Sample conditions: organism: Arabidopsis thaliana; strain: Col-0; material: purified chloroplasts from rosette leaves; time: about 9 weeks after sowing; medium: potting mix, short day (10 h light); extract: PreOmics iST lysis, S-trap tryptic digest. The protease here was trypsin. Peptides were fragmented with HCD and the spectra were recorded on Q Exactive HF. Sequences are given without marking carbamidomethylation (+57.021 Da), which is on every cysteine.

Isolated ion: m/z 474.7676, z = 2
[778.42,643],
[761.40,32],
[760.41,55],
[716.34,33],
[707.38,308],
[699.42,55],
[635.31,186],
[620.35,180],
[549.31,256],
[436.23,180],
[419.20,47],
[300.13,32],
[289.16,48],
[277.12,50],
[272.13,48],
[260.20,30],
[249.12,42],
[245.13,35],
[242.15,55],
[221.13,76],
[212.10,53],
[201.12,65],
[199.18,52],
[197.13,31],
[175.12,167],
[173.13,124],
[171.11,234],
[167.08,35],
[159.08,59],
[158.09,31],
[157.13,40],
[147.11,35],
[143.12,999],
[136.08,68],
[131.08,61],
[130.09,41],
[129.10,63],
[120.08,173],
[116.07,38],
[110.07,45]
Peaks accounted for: [(175.12, "y1"), (289.16, "y2"), (436.23, "y3"), (549.31, "y4"), (620.35, "y5"), (707.38, "y6"), (778.42, "y7"), (171.11, "b2"), (242.15, "b3"), (158.09, "y1-NH3"), (272.13, "y2-NH3"), (419.20, "y3-NH3"), (760.41, "y7-H2O"), (761.40, "y7-NH3"), (143.12, "a2"), (131.08, "internal AS-CO"), (159.08, "internal AS"), (120.08, "immonium F")]
Best hit: GIASALFNR - 0.99
Elemental formula: C42H69N13O12
Error: +1.9 ppm